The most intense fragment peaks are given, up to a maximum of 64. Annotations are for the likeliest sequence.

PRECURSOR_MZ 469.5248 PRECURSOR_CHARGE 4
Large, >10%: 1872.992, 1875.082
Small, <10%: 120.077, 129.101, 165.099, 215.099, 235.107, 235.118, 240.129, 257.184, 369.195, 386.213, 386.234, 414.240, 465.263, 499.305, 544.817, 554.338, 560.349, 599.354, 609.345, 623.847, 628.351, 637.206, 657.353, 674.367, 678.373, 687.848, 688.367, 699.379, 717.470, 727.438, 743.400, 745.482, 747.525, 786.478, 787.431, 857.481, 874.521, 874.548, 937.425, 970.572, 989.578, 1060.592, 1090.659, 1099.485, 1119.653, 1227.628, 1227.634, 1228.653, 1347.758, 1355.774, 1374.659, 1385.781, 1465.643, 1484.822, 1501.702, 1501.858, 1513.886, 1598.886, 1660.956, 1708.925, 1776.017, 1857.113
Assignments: 560.349: y5 | 674.367: y6 | 1385.781: y12 | 1513.886: y13 | 1660.956: y14 | 554.338: y14^3+ | 1776.017: y15 | 215.099: b2 | 544.817: b9^2+ | 1501.858: b13 | 129.101: y1-H2O | 657.353: y6-NH3 | 499.305: y9-H2O^2+ | 628.351: y11-NH3^2+ | 1355.774: b12-NH3 | 678.373: b12-NH3^2+ | 1484.822: b13-NH3 | 465.263: p-NH3^4+ | 1875.082: p | 414.240: internal GEKV
First choice: VDFKIRTVEINGEKVK
Chance of being right: 99%
Formula: C84H143N23O25; Precursor error: +4.0 ppm; Share of listed intensity explained: 55%; Bond coverage: 8 of 15; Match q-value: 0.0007; Source protein: Ras-related protein Rab-35 (RAB35, Q15286); Protein's organism: Homo sapiens; Neutral mass: 1874.070 Da; Order not fixed by the main ion series: I5-E9, G12-E13, K14-K16

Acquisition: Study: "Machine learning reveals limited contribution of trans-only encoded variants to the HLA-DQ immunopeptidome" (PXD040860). Origin (species): Homo sapiens. Experimental condition: run type: fraction series; strain: IHW09031; material: HLA-homozygous B lymphoblastoid cells; medium: RPMI with 15% fetal bovine serum and sodium pyruvate; extract: HLA-DQ-bound peptides (SPVL3 antibody affinity eluate); fraction: RP-HPLC fraction 20. Sample preparation did not include digestion with a protease. The instrument used was TripleTOF 5600.